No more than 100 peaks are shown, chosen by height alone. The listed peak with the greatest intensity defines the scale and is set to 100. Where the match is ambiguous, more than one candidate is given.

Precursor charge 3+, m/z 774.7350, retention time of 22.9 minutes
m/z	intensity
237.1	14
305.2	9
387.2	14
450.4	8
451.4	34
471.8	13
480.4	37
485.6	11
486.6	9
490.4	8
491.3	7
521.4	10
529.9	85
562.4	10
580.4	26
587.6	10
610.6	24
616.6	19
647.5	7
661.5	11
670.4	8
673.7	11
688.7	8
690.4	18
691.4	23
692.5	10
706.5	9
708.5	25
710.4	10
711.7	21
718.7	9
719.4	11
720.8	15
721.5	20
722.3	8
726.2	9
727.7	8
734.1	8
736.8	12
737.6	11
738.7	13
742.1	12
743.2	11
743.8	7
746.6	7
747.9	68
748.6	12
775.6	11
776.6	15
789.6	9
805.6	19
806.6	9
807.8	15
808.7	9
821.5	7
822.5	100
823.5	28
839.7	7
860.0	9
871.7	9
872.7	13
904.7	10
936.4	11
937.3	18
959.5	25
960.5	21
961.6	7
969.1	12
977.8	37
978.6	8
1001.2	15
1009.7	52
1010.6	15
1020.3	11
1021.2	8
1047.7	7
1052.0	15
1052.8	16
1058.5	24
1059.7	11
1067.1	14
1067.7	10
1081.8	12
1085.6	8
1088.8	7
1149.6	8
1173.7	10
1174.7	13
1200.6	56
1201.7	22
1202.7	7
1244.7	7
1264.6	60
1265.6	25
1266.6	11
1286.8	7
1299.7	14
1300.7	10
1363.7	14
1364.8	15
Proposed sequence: (ac)-M(ox)NGDQK(itraq8)LDVHNQEK(itraq8), probability 0.99
PTMs: acetylation on the N-terminus, oxidation on M1, an iTRAQ 8-plex tag on K6 and an iTRAQ 8-plex tag on K14
Molecular formula: C83[13C]14H160N28[15N]2O33S
Matched intensity: 37%
Cleavages seen: 10 of 13
Explained peaks: y1 = 451.4; y5^2 = 480.4; y6^2 = 529.9; y2-H2O = 562.4; y2 = 580.4; y7^2 = 587.6; y3-NH3 = 691.4; y3-NH3 M+1 = 692.5; y3 = 708.5; y4 = 822.5; y4 M+1 = 823.5; y9^2 = 860.0; b13^2 = 936.4; y5 = 959.5; y6 = 1058.5; y6 M+1 = 1059.7; y13^2 = 1067.1; b7 = 1149.6; y7 = 1173.7; b8 = 1264.6; b8 M+1 = 1265.6; y8 = 1286.8; b9 = 1363.7

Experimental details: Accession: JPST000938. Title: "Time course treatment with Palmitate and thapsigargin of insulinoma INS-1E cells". The sample material stems from Rattus rattus. Digestion: trypsin. Instrument used: LTQ Orbitrap Velos. Fragmentation used: CID. Low-resolution MS/MS; allow 0.5 m/z on fragment masses.